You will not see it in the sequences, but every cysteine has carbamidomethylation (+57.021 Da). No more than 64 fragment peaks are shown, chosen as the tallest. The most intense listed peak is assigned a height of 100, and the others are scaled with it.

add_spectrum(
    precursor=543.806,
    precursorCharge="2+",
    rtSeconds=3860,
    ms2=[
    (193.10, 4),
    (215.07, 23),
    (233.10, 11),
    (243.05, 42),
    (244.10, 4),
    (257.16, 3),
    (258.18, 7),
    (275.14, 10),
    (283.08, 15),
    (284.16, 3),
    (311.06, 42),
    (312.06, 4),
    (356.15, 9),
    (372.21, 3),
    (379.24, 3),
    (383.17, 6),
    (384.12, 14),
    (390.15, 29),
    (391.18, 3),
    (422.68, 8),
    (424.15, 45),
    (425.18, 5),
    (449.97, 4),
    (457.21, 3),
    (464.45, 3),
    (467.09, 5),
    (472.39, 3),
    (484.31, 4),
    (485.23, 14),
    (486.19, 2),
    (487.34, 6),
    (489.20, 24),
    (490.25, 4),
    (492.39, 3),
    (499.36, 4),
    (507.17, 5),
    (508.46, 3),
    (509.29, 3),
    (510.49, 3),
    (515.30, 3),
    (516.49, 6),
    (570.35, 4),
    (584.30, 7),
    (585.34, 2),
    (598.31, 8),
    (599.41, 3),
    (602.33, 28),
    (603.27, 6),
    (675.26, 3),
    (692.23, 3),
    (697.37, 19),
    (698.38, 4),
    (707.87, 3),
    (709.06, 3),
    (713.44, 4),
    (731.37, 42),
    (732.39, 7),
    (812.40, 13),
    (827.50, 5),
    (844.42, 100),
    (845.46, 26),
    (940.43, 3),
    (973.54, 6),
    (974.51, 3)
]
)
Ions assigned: y2 +QK (275.14), y3 +D (390.15), y4 +V (489.20), y5 +L (602.33), y6 +E (731.37), y7 +I (844.42), y7^2 (422.68), y8 +E (973.54), b2 +LE (243.05), b3 +I (356.15), b4 +E (485.23), b5 +L (598.31), b6 +V (697.37), b7 +D (812.40), b8 +Q (940.43), y2-H2O (257.16), y2-NH3 (258.18), y3-H2O (372.21), y5-H2O (584.30), y6-H2O (713.44), y7-NH3 (827.50), a2 (215.07), a4 (457.21), a5 (570.35), y3 13C (391.18), b4 13C (486.19), y4 13C (490.25), b5 13C (599.41), y5 13C (603.27), b6 13C (698.38), y6 13C (732.39), y7 13C (845.46), y8 13C (974.51)
Shortlist:
1. LEIELVDQK (confident)
Modified residues: none; Chemical formula: C48H83N11O17; Calculated mass: 1085.5968 Da; Backbone bonds with an ion: 8 of 8; Source protein: PDxFFG protein (mhp165, Q601N7); Taxon: Mesomycoplasma hyopneumoniae; Precursor neutral mass: 1085.597 Da; Residues the ladder does not order: none

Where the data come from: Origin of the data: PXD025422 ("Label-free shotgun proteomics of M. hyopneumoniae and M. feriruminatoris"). The study's record names Mesomycoplasma hyopneumoniae 232 and Mycoplasma feriruminatoris. Sample conditions: strain: 232; material: cells; medium: Hayflick medium without glucose with 0.5% sodium pyruvate; time: 48 h growth. The proteins underwent trypsin digestion. Spectra were acquired by CID fragmentation; the instrument was LTQ Orbitrap Velos. MS2 resolution: low (0.5 m/z tolerance).